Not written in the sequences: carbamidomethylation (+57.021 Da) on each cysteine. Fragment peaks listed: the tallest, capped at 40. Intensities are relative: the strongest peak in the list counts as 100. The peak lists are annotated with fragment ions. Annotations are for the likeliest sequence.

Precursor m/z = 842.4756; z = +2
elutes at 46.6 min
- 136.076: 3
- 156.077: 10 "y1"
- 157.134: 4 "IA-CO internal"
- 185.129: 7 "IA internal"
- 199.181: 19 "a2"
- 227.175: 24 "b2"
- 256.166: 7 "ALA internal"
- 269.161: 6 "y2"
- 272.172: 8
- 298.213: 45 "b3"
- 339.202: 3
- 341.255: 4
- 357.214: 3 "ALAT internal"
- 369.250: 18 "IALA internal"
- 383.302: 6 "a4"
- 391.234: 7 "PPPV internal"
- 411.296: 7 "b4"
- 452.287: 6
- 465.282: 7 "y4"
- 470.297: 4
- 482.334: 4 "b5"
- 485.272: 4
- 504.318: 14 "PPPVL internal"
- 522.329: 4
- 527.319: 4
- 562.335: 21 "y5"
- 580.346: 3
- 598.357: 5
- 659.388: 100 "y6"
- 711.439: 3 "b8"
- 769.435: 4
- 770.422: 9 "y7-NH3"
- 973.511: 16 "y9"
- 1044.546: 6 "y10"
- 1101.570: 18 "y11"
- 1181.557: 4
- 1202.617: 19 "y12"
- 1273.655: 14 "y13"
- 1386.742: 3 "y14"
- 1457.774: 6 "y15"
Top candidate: IIALATGAGEQPPPVLH
Confidence: 0.99
Mods: none; Theoretical neutral mass: 1682.9356 Da; Mass error: +0.6 ppm; Intensity explained: 88%; Bond coverage: 12 of 16; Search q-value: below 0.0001; Precursor neutral mass: 1682.937 Da; Residues whose order the peaks leave open: G9-Q11, P14-V15

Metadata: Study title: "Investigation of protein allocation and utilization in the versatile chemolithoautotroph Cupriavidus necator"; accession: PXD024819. Taxon: Cupriavidus necator H16. Sample conditions: strain: H16 (DSM 428); genome: GCA_000009285.2; material: whole cells; setting: chemostat steady state; medium: minimal medium, ammonium limitation (fructose carbon source); dilution rate: 0.25 per hour. Peptides were generated by digestion with trypsin. How were the spectra acquired? On Q Exactive HF, using HCD.